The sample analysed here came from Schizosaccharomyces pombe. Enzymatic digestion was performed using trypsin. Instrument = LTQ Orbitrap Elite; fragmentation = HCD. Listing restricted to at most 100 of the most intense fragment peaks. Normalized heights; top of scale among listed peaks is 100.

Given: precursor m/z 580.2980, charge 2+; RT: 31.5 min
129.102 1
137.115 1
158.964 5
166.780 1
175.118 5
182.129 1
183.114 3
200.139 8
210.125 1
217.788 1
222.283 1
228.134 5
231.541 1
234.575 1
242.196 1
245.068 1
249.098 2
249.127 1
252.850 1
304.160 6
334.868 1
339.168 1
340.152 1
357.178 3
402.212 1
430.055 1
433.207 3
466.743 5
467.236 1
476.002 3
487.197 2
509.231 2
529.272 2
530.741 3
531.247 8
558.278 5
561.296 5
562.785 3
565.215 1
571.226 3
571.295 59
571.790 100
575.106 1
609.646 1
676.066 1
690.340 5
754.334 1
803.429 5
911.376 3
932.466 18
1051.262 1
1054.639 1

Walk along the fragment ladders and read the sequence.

Precursor m/z 580.2980, charge 2+, neutral mass 1158.581 Da.

Start at 19.018 (water plus a proton) and follow the y series from the C-terminus:
y1 175.118: +156.100 = R
y2 304.160: +129.042 = E
y3 433.207: +129.047 = E
y4 561.296: +128.089 = K
y5 690.340: +129.044 = E
y6 803.429: +113.089 = L/I
y7 932.466: +129.037 = E
Delta (MH+ - last y): 227.12 = a gap that fits A + R, or L/I + N, or Q + V (order open)

Reading the b ions from the N-terminus, with a proton (1.007) as the start:
b2 228.134: +227.127 = a gap that fits A + R, or L/I + N, or Q + V (order open)
b3 357.178: +129.044 = E

The steps fix [gap 227.127]ELEKEER, where a mass stands for residues that they leave open. Mass does not tell L from I, so L stands for either.

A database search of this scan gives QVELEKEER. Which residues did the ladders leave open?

227.127 Da is QV, whose residues add up to 227.127.
Calculated mass 1158.588 Da; observed 1158.581 Da.

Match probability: 0.90
Peak annotations:
mz,ion
571.790,p-NH3++
571.295,p-H2O++
932.466,y7+
200.139,a2+
304.160,y2+
561.296,y4+
466.743,y7++
690.340,y5+
175.118,y1+
228.134,b2+
803.429,y6+
357.178,b3+
433.207,y3+
340.152,b3-NH3+
210.125,b2-H2O+
402.212,y6++
339.168,b3-H2O+